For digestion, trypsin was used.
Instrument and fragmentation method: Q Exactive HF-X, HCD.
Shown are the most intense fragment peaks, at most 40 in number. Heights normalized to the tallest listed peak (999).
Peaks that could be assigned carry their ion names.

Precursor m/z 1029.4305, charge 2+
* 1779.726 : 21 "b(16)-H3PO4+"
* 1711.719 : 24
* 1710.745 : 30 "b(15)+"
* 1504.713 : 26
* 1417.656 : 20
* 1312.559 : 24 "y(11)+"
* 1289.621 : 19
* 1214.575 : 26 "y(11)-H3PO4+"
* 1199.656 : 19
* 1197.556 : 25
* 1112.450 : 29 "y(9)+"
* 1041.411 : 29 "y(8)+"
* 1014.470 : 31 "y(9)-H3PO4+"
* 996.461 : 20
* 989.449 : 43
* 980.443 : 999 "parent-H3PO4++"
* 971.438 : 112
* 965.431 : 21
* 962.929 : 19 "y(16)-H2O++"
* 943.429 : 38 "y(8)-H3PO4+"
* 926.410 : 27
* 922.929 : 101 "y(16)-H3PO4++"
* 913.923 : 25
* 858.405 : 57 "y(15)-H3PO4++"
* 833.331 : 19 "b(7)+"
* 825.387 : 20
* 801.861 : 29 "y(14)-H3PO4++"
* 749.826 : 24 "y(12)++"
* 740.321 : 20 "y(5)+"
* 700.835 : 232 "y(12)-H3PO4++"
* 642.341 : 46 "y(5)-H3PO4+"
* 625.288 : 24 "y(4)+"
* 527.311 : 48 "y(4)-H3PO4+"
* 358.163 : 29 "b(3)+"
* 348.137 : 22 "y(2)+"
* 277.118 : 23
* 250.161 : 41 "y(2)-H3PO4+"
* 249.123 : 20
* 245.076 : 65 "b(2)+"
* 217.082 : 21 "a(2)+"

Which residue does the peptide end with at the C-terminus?
It is arginine (R).

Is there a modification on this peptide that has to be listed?
Yes, this peptide has a heavy SILAC label on R14, phosphorylation on S16 and a heavy SILAC label on R17.

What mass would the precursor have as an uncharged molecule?
Multiplying (m/z − 1.00728) by 2 gives a neutral mass of 2056.846 Da.

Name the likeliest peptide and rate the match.
DELSDWSLAGEDDR[+6.0201]DS[+79.9663]R[+6.0201]
Estimated confidence: 99%